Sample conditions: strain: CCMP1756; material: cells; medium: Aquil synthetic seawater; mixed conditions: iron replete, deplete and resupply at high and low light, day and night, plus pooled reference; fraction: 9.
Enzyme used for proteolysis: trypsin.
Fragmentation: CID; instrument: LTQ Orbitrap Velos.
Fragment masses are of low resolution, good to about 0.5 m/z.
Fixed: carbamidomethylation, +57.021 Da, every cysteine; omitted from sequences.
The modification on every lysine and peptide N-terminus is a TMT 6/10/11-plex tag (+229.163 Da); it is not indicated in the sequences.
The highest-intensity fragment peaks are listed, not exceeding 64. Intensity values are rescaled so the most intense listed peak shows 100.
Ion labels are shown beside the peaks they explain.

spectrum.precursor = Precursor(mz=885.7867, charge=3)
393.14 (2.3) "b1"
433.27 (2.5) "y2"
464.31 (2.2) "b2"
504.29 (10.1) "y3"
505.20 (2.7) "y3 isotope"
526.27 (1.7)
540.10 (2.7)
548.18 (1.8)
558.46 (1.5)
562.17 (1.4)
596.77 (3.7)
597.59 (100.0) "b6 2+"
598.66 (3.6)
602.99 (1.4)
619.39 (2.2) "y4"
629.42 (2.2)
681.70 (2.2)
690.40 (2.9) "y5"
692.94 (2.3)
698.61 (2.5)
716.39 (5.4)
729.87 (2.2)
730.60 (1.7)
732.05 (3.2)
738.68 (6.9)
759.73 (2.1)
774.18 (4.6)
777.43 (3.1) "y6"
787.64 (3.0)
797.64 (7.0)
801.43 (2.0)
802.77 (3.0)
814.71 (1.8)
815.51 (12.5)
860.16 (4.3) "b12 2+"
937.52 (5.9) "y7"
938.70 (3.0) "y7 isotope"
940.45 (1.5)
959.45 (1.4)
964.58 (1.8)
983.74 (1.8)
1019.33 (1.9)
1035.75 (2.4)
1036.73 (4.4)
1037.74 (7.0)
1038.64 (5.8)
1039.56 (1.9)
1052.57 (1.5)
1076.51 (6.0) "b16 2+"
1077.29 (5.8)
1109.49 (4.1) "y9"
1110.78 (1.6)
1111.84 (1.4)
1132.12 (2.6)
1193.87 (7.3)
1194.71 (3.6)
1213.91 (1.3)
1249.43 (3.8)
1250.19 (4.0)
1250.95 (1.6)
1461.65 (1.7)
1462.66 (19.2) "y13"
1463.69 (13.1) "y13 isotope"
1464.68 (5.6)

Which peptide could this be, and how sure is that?
YAWKADPANAGDCSADAGK (99%)

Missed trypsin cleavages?
Uncut after K4; total 1.

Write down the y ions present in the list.
y2, y3, y4, y5, y6, y7, y9 and y13.